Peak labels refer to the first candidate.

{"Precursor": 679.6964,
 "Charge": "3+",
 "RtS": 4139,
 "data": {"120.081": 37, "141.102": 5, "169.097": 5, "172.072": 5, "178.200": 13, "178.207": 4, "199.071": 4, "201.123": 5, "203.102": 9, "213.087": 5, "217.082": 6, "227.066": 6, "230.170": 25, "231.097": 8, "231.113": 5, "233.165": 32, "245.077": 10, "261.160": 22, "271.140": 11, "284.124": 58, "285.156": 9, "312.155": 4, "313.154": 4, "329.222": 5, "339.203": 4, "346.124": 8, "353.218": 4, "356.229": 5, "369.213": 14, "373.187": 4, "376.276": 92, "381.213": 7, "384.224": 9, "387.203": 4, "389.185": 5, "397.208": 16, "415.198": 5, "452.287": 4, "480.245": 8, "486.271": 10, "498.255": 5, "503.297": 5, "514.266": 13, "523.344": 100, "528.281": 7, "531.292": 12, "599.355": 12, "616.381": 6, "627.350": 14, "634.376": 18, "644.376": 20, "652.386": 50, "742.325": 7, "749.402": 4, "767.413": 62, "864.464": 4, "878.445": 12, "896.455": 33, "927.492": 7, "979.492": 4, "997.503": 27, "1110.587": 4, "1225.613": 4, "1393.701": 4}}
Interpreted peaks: 376.28 is y1 +K[+229.1629], 523.34 is y2 +F, 652.39 is y3 +E, 767.41 is y4 +D, 896.46 is y5 +E, 997.50 is y6 +T, 1110.59 is y7 +I, 1225.61 is y8 +D, 1393.70 is y10 +PA, 261.16 is b2 +LF, 531.29 is b5 +VGN, 644.38 is b6 +L, 927.49 is b9 +PAD, 634.38 is y3-H2O, 749.40 is y4-H2O, 878.45 is y5-H2O, 979.49 is y6-H2O, 514.27 is b5-NH3, 627.35 is b6-NH3, 233.17 is a2, 503.30 is a5, 616.38 is a6, 141.10 is PA-CO internal, 169.10 is PA internal, 172.07 is GN internal, 203.10 is TE-CO internal, 213.09 is TE-H2O internal, 217.08 is ED-CO internal, 227.07 is ED-H2O internal, 231.10 is TE internal, 245.08 is ED internal, 271.14 is VGN internal, 284.12 is PAD internal, 285.16 is GNL internal, 346.12 is TED internal, 384.22 is VGNL internal, 397.21 is LPAD internal, 498.26 is PADIT internal, 120.08 is imm. F, 230.17 is tag ion
Peptide matches:
#1 LFVGNLPADITEDEFK[+229.1629] - 99%
Precursor error: +0.2 ppm; Backbone bonds with an ion: 11 of 15; From protein: Splicing factor, proline- and glutamine-rich (Sfpq, Q8VIJ6); Position in protein: 291-306; Organism: Mus musculus; Precursor neutral mass: 2036.067 Da; Residues the ladder does not order: L1-F2, V3-N5, P7-A8

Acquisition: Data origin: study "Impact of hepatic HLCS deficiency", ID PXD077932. The sample originates from Mus musculus. Proteins were subjected to digestion with trypsin. Precursors were fragmented using HCD; instrument: Orbitrap Fusion Lumos.